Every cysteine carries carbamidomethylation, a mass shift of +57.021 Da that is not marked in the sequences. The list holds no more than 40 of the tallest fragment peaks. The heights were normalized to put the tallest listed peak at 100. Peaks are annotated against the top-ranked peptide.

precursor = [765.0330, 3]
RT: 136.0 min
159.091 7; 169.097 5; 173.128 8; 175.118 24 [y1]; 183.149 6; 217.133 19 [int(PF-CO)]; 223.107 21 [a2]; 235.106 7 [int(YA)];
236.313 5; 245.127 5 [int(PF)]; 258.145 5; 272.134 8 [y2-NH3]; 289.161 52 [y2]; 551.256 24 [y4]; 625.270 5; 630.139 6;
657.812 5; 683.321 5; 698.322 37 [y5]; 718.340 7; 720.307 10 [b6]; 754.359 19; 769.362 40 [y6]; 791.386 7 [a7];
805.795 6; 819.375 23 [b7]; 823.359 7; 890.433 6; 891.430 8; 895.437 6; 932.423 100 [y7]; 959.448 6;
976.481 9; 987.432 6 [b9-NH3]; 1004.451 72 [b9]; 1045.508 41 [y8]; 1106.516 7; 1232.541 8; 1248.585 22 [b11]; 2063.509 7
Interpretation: SYAFNHVANPFIYAFFDNR (confidence 99%)
Elemental formula: C110H145N27O28; Mass error: +0.8 ppm; Cleavages seen: 10 of 18; Protein: G-protein coupled receptors family 1 profile domain-containing protein (MEDL_6891, A0A8S3Q8H2); Residues: 283-301; Observed mass: 2292.077 Da; Stretches of unproven order: S1-H6, A8-N9, P10-F11, F16-D17

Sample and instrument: Taxonomy: Mytilus edulis. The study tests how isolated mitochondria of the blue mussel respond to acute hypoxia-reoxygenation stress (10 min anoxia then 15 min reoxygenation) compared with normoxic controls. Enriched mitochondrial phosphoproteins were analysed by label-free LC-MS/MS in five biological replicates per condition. Proteolytic enzyme: trypsin. Instrument for these spectra: Q Exactive.